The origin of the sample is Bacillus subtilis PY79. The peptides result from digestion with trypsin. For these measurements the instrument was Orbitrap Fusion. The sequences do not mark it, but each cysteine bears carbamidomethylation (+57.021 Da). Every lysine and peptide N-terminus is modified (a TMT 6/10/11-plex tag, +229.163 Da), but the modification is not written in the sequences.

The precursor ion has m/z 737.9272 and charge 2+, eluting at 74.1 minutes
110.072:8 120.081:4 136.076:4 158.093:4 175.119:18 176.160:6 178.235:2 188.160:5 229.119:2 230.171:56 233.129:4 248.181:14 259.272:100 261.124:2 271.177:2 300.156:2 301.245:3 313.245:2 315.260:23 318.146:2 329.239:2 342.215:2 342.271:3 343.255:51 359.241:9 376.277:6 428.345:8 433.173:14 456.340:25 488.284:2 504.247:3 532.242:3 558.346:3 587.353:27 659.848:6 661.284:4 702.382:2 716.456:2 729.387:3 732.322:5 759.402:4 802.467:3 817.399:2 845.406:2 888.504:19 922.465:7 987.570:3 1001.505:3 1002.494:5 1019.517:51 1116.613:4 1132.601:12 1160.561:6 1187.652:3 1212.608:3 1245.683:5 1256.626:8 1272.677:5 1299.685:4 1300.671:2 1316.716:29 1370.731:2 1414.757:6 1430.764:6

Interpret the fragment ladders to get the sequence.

The uncharged mass of the precursor at m/z 737.9272 (2+) is 1473.840 Da.

The y-ion series, read from the C-terminus, with a start of 19.018 (water plus a proton):
y1 175.119: +156.101 = R
y3 359.241: +184.122 = a gap that fits A + L/I (order open)
y4 488.284: +129.043 = E
y5 587.353: +99.069 = V
y6 702.382: +115.029 = D
y7 759.402: +57.020 = G
y8 922.465: +163.063 = Y
y9 1019.517: +97.052 = P
y10 1132.601: +113.084 = L/I
From the final y ion to the whole peptide (MH+): 342.25 = L/I with the terminal +229.16

b ladder, starting at 1.007 for a proton, read from the N-terminus:
b1 343.255: +342.248 = L/I with the terminal +229.16
b2 456.340: +113.085 = L/I
b4 716.456: +260.116 = a gap that fits L/I + M(+15.99), or P + Y (order open)
b6 888.504: +172.048 = a gap that fits D + G (order open)
b7 987.570: +99.066 = V
b8 1116.613: +129.043 = E
b9 1187.652: +71.039 = A
Between the last b ion and the whole peptide (MH+ - H2O): 269.18 = a gap that fits L/I + R (order open)

Across the two ladders, b 1187.652 to the complement of y 175.119: 113.08 = L/I

Match = LIPYGDVEALR, mass (calc.) = 1473.839 Da. Telling L from I takes more than these masses.

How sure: confident
Peak assignments: 136.076 [immonium Y], 158.093 [y1-NH3], 175.119 [y1], 229.119 [int(VE)], 230.171 [whole tag], 233.129 [int(PY-CO)], 261.124 [int(PY)], 271.177 [y2-NH3], 300.156 [int(VEA)], 315.260 [a1], 318.146 [int(PYG)], 342.215 [y3-NH3], 343.255 [b1], 359.241 [y3], 428.345 [a2], 433.173 [int(PYGD)], 456.340 [b2], 488.284 [y4], 532.242 [int(PYGDV)], 587.353 [y5], 661.284 [int(PYGDVE)], 702.382 [y6], 716.456 [b4], 759.402 [y7], 888.504 [b6], 922.465 [y8], 987.570 [b7], 1001.505 [y9-H2O], 1002.494 [y9-NH3], 1019.517 [y9], 1116.613 [b8], 1132.601 [y10], 1187.652 [b9]